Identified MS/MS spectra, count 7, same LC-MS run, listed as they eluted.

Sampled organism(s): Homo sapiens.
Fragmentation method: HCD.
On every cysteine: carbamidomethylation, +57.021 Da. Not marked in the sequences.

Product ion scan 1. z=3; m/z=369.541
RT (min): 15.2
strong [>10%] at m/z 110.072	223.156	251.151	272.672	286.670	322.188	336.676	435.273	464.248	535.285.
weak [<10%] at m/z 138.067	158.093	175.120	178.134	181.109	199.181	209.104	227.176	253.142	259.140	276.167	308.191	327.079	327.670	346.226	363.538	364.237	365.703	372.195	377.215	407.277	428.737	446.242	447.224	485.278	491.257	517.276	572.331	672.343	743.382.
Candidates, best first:
  HILAHASTTR [confident, 99%]
Source protein: Meiotic recombination protein DMC1/LIM15 homolog (DMC1, Q14565)
Interpreted peaks:
175.12 → y1
276.17 → y2
377.22 → y3
464.25 → y4
535.29 → y5
672.34 → y6
336.68 → y6 2+
743.38 → y7
372.20 → y7 2+
428.74 → y8 2+
485.28 → y9 2+
251.15 → b2
364.24 → b3
435.27 → b4
572.33 → b5
286.67 → b5 2+
322.19 → b6 2+
365.70 → b7 2+
158.09 → y1-NH3
259.14 → y2-NH3
447.22 → y4-NH3
517.28 → y5-H2O
327.67 → y6-H2O 2+
346.23 → b3-H2O
223.16 → a2
407.28 → a4
363.54 → p-H2O 3+
181.11 → AH-CO internal
199.18 → IL-CO internal
209.10 → AH internal
227.18 → IL internal
110.07 → immonium H

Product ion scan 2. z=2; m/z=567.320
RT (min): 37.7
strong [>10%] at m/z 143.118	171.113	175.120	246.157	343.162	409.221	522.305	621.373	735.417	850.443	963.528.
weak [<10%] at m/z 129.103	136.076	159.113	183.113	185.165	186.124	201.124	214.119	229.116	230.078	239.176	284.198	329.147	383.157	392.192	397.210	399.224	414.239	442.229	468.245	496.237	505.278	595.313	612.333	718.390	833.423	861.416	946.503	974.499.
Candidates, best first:
  AVLDNVLYAR [confident, 99%]
Source protein: Meiotic recombination protein DMC1/LIM15 homolog (DMC1, Q14565)
Interpreted peaks:
175.12 → y1
246.16 → y2
409.22 → y3
522.31 → y4
621.37 → y5
735.42 → y6
850.44 → y7
963.53 → y8
171.11 → b2
284.20 → b3
399.22 → b4
612.33 → b6
392.19 → y3-NH3
505.28 → y4-NH3
718.39 → y6-NH3
833.42 → y7-NH3
946.50 → y8-NH3
496.24 → b5-NH3
595.31 → b6-NH3
143.12 → a2
186.12 → NV-CO internal
214.12 → NV internal
230.08 → DN internal
329.15 → DNV internal
343.16 → LDN internal
442.23 → VLDN internal
136.08 → immonium Y

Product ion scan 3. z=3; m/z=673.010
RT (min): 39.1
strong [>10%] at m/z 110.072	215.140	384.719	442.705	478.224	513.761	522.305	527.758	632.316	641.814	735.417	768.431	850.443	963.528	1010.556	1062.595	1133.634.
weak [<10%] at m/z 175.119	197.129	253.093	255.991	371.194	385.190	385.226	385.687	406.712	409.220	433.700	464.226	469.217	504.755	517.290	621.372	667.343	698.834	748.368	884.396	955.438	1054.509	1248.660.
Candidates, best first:
  RFNVDHDAVLDNVLYAR [fairly confident, 90%]
Source protein: Meiotic recombination protein DMC1/LIM15 homolog (DMC1, Q14565)
Interpreted peaks:
175.12 → y1
409.22 → y3
522.31 → y4
621.37 → y5
735.42 → y6
850.44 → y7
963.53 → y8
1062.60 → y9
1133.63 → y10
1248.66 → y11
517.29 → b4
632.32 → b5
385.19 → b6 2+
884.40 → b7
442.71 → b7 2+
955.44 → b8
478.22 → b8 2+
1054.51 → b9
527.76 → b9 2+
641.81 → b11 2+
698.83 → b12 2+
748.37 → b13 2+
433.70 → b7-H2O 2+
469.22 → b8-H2O 2+
667.34 → p-NH3 3+
253.09 → DH internal
110.07 → immonium H

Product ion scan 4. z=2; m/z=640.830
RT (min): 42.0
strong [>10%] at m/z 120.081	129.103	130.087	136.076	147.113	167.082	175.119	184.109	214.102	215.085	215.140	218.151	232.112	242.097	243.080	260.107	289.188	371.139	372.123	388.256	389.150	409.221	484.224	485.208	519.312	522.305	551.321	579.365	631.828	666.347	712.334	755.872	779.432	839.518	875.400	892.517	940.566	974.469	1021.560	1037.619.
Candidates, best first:
  QMELLDYVAAK [confident, 99%]
Source protein: Meiotic recombination protein DMC1/LIM15 homolog (DMC1, Q14565)
Interpreted peaks:
147.11 → y1
218.15 → y2
289.19 → y3
388.26 → y4
551.32 → y5
666.35 → y6
779.43 → y7
892.52 → y8
1021.56 → y9
260.11 → b2
389.15 → b3
129.10 → y1-H2O
130.09 → y1-NH3
242.10 → b2-H2O
243.08 → b2-NH3
371.14 → b3-H2O
372.12 → b3-NH3
484.22 → b4-H2O
485.21 → b4-NH3
712.33 → b6-H2O
875.40 → b7-H2O
974.47 → b8-H2O
232.11 → a2
631.83 → p-H2O 2+
136.08 → immonium Y

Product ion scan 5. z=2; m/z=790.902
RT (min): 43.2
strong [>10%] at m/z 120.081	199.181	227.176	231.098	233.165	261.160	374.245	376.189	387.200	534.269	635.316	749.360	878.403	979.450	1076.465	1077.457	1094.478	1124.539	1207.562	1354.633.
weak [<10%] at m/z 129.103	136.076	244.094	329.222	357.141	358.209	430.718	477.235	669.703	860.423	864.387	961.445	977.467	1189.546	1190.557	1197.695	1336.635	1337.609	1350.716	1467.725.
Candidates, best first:
  IIFIDTENTFRPD [confident, 99%]
Source protein: Meiotic recombination protein DMC1/LIM15 homolog (DMC1, Q14565)
Interpreted peaks:
231.10 → y2
387.20 → y3
534.27 → y4
635.32 → y5
749.36 → y6
878.40 → y7
979.45 → y8
1094.48 → y9
1207.56 → y10
1354.63 → y11
1467.73 → y12
227.18 → b2
374.25 → b3
1350.72 → b11
961.45 → y8-H2O
1076.47 → y9-H2O
1077.46 → y9-NH3
1189.55 → y10-H2O
1337.61 → y11-NH3
199.18 → a2
233.17 → IF-CO internal
244.09 → EN internal
261.16 → IF internal
376.19 → FID internal
477.24 → FIDT internal
120.08 → immonium F
1190.56 → y10-H2O isotope

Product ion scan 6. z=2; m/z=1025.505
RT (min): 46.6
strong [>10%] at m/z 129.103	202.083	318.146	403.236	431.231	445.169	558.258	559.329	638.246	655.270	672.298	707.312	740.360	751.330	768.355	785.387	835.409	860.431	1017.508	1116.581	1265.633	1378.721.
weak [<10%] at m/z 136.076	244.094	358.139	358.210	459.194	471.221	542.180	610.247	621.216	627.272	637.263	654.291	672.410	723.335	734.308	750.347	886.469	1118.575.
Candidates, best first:
  NSNENLLPGYLKPETMVM [fairly confident, 90%]
Source protein: Serine beta-lactamase-like protein LACTB, mitochondrial (LACTB, P83111)
Interpreted peaks:
707.31 → y6
835.41 → y7
1265.63 → y11
1378.72 → y12
202.08 → b2
445.17 → b4
672.30 → b6
785.39 → b7
654.29 → b6-H2O
655.27 → b6-NH3
768.36 → b7-NH3
244.09 → NE internal
318.15 → PGY internal
358.14 → NEN internal
431.23 → LPGY internal
459.19 → PETM internal
471.22 → NENL internal
558.26 → PETMV internal
559.33 → PGYLK internal
136.08 → immonium Y

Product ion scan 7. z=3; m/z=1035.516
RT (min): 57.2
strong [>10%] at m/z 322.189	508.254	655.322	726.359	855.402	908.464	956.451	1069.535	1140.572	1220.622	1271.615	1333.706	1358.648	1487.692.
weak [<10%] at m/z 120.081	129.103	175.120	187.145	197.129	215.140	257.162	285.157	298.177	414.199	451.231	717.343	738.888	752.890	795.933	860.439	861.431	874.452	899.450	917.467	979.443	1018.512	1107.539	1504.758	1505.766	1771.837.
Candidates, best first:
  ITTGSQEFDKLLGGGIESMAITEAFGEFR [confident, 99%]
Source protein: Meiotic recombination protein DMC1/LIM15 homolog (DMC1, Q14565)
Interpreted peaks:
175.12 → y1
322.19 → y2
451.23 → y3
508.25 → y4
655.32 → y5
726.36 → y6
855.40 → y7
956.45 → y8
1069.54 → y9
1140.57 → y10
1271.62 → y11
1358.65 → y12
1487.69 → y13
1771.84 → y17
215.14 → b2
717.34 → b7
979.44 → b9
1107.54 → b10
1220.62 → b11
1333.71 → b12
1504.76 → b15
752.89 → b15 2+
917.47 → b18 2+
1018.51 → b20 2+
197.13 → b2-H2O
298.18 → b3-H2O
908.46 → b18-H2O 2+
187.15 → a2
285.16 → LGGG internal
120.08 → immonium F
1505.77 → b15 isotope